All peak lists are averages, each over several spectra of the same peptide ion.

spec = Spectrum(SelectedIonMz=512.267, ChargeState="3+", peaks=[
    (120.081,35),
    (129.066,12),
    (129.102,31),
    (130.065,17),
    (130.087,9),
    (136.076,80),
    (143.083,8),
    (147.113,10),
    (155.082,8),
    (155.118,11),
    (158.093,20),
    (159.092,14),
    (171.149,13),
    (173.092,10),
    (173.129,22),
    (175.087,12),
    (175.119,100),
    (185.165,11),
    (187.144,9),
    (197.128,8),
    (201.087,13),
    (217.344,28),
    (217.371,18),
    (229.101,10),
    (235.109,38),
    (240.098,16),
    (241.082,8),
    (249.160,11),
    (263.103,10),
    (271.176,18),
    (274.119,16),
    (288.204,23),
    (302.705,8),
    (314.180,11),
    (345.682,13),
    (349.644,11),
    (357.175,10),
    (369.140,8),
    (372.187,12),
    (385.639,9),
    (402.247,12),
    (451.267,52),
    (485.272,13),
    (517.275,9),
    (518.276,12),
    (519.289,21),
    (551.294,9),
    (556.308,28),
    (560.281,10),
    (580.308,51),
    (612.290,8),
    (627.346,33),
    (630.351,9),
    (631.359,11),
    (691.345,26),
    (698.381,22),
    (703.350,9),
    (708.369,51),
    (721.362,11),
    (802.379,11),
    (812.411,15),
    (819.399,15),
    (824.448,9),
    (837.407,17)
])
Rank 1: KNELAAAEQEYLR
Posterior probability: 0.99
Chemical formula: C66H107N19O23; Calculated monoisotopic mass: 1533.7787 Da; Explained intensity: 52%; Order not fixed by the main ion series: K1-E3
Assigned peaks: imm(Y) = 136.076, internal-AA = 143.083, y1-NH3+ = 158.093, internal-AE-CO = 173.092, y1+ = 175.119, internal-AE = 201.087, y2-NH3+ = 271.176, y2+ = 288.204, b6++ = 314.180, y5-H2O++ = 345.682, internal-NEL = 357.175, b3+ = 372.187, y3+ = 451.267, b4+ = 485.272, b5+ = 556.308, y4+ = 580.308, b6+ = 627.346, y5-NH3+ = 691.345, b7+ = 698.381, y5+ = 708.369, y6-H2O+ = 819.399, y6+ = 837.407

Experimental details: Biological source: Escherichia coli. Fragmentation technique: HCD.